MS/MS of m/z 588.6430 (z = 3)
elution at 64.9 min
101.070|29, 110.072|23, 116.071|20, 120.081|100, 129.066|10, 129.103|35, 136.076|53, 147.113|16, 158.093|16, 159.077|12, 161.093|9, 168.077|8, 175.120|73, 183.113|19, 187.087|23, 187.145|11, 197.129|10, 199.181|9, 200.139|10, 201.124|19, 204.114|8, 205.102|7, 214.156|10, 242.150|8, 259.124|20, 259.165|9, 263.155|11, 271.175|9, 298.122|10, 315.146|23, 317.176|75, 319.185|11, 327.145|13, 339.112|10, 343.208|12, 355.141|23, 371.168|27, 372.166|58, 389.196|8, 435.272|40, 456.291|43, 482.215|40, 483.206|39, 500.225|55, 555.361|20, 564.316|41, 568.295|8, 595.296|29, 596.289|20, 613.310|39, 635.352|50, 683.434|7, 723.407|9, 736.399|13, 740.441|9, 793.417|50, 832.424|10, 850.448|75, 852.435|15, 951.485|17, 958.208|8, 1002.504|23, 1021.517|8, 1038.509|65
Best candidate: QGWQIISTGGTAEFLR - 99%
Modified residues: none
Calculated monoisotopic mass: 1762.9002 Da
From protein: Bifunctional purine biosynthesis protein PurH (purH, A0A0B7GX43)
Position in protein: 24-39
Order not fixed by the main ion series: Q1-W3, F14-L15
Peak assignments:
a1: 101.070
imm(F): 120.081
a2: 158.093
internal TG: 159.077
b2-H2O: 168.077
y1: 175.120
internal IS-H2O: 183.113
internal IS: 201.124
internal QI-CO: 214.156
internal QI: 242.150
y2-NH3: 271.175
internal WQ: 315.146
b3-NH3: 355.141
b3: 372.166
y3: 435.272
b4-H2O: 482.215
b4-NH3: 483.206
b4: 500.225
y4: 564.316
b5-H2O: 595.296
b5-NH3: 596.289
b5: 613.310
y5: 635.352
y6: 736.399
y7: 793.417
y8-H2O: 832.424
y8: 850.448
y9: 951.485
y10: 1038.509

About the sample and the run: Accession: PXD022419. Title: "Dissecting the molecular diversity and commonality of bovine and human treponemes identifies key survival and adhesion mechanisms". Recorded for this sample: material: cell pellet. Proteolysis: trypsin. The mass spectrometer used for acquisition was Q Exactive.